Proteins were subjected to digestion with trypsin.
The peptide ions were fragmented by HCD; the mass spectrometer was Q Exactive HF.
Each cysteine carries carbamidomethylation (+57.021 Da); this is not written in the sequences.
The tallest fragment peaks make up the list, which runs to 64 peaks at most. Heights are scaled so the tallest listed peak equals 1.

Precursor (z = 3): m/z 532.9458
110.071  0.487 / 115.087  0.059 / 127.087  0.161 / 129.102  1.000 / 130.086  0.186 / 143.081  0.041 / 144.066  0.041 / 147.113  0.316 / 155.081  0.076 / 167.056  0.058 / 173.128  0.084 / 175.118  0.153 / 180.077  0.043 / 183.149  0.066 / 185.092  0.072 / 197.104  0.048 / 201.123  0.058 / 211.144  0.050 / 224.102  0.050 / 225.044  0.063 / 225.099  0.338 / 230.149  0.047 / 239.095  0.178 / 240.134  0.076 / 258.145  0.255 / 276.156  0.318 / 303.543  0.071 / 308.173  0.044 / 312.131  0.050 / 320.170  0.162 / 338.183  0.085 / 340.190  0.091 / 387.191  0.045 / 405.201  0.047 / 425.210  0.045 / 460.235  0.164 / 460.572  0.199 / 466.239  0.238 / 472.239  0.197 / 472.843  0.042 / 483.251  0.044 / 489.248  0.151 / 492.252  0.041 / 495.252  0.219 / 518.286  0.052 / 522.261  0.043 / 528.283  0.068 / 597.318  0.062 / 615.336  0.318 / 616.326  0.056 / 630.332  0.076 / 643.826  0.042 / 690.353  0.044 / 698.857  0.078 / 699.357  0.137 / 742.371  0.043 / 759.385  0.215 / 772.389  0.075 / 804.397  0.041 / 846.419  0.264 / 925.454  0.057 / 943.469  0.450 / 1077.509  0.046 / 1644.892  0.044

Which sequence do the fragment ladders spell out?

Precursor m/z 532.9458, charge 3+, neutral mass 1595.816 Da.

y series, C-terminal end first, starting from the mass of water plus a proton (19.018):
y1 147.113: +128.095 = K
y2 276.156: +129.043 = E
y3 405.201: +129.045 = E
y4 518.286: +113.085 = L/I
y5 615.336: +97.050 = P
y7 759.385: +144.049 = perhaps G + S (order unknown)
y8 846.419: +87.034 = S
y9 943.469: +97.050 = P
Taking the last y ion from MH+ leaves 653.35 = a gap (residues unknown)

b ions in order from the N-terminus, measured from a proton (1.007):
b2 201.123: +200.116 = perhaps L/I + S, or T + V (order unknown)
b3 338.183: +137.060 = H
b4 425.210: +87.027 = S

b 425.210 plus y 943.469 differs from the neutral mass plus two protons by 229.15 = perhaps K + T (order unknown)

The steps fix [200.116]HS[229.15]PS[144.049]PLEEK, where a mass stands for residues that they leave open. Leu and Ile weigh the same, so both are written L.

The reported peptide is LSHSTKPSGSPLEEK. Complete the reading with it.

LS weighs 200.116, for the gap of 200.116.
TK weighs 229.143, for the gap of 229.15.
GS weighs 144.053, for the gap of 144.049.
Whole peptide: calculated 1595.816 Da, measured 1595.816.

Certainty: high
Fragment matches: 110.07 is Imm-H, 129.10 is y(1)-H2O, 130.09 is y(1)-NH3, 147.11 is y(1), 173.13 is a(2), 183.15 is PL-CO internal, 185.09 is PS internal, 197.10 is SH-CO internal, 201.12 is b(2), 211.14 is PL internal, 225.10 is SH internal, 230.15 is TK internal, 258.15 is y(2)-H2O, 276.16 is y(2), 308.17 is y(5)++, 312.13 is SHS internal, 320.17 is b(3)-H2O, 338.18 is b(3), 340.19 is PLE internal, 387.19 is y(3)-H2O, 405.20 is y(3), 425.21 is b(4), 466.24 is y(13)+++, 472.24 is y(9)++, 495.25 is y(14)+++, 518.29 is y(4), 597.32 is y(5)-H2O, 615.34 is y(5), 630.33 is y(12)++, 690.35 is y(13)-NH3++, 698.86 is y(13)++, 742.37 is y(14)++, 759.39 is y(7), 846.42 is y(8), 925.45 is y(9)-H2O, 943.47 is y(9)